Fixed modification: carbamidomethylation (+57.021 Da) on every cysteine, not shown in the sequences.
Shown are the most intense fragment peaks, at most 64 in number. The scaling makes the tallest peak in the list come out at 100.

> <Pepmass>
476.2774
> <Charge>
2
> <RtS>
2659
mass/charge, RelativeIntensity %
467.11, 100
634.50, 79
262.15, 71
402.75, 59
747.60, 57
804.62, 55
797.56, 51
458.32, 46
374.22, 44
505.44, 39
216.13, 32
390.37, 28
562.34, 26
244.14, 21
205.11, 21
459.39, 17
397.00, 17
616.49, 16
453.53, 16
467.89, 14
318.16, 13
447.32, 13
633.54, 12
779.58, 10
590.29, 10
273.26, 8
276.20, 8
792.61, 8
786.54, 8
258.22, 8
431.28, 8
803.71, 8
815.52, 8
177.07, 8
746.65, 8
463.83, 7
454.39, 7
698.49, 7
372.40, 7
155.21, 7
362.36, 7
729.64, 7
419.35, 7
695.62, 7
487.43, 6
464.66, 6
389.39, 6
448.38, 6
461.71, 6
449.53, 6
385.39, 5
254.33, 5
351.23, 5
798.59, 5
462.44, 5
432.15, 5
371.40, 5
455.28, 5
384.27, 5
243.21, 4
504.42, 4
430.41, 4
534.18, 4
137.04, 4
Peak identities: 155.21 (y1+ +K(+8)) | 254.33 (y2+ +V) | 390.37 (y3+ +K(+8)) | 505.44 (y4+ +D) | 634.50 (y5+ +E) | 747.60 (y6+ +L) | 374.22 (y6++) | 804.62 (y7+ +G) | 402.75 (y7++) | 205.11 (b2+ +FG) | 447.32 (b4+ +LE) | 562.34 (b5+ +D) | 698.49 (b6+ +K(+8)) | 797.56 (b7+ +V) | 372.40 (y3-H2O+) | 487.43 (y4-H2O+) | 616.49 (y5-H2O+) | 729.64 (y6-H2O+) | 786.54 (y7-H2O+) | 779.58 (b7-H2O+) | 419.35 (a4+) | 318.16 (b3+ or y5++) | 467.11 (precursor-H2O++) | 798.59 (b7+ 13C)
Peptide call: FGLEDK(+8)VK(+8) [99%]
Theoretical neutral mass: 950.5408 Da; Mass error: -0.6 ppm; Backbone bonds with an ion: 7 of 7; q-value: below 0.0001; From protein: 5-methyltetrahydrofolate-homocysteine methyltransferase (metH, A0A0H3KAS5); Measured neutral mass: 950.540 Da; Order not fixed by the main ion series: none

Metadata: The sample analysed here came from Staphylococcus aureus subsp. aureus str. Newman. Glass-bead lysis, TCEP reduction, iodoacetamide alkylation, tryptic in-solution digest, C18 ZipTip desalting; nanoLC (20 cm C18, 180 min acetonitrile gradient) on Orbitrap Elite/Velos Pro, full scan at 60,000 resolution, top-20 CID MS/MS in ion trap. Digestion enzyme: trypsin. MS/MS fragmentation: CID. Fragments were measured at unit resolution, so match them within 0.5 m/z.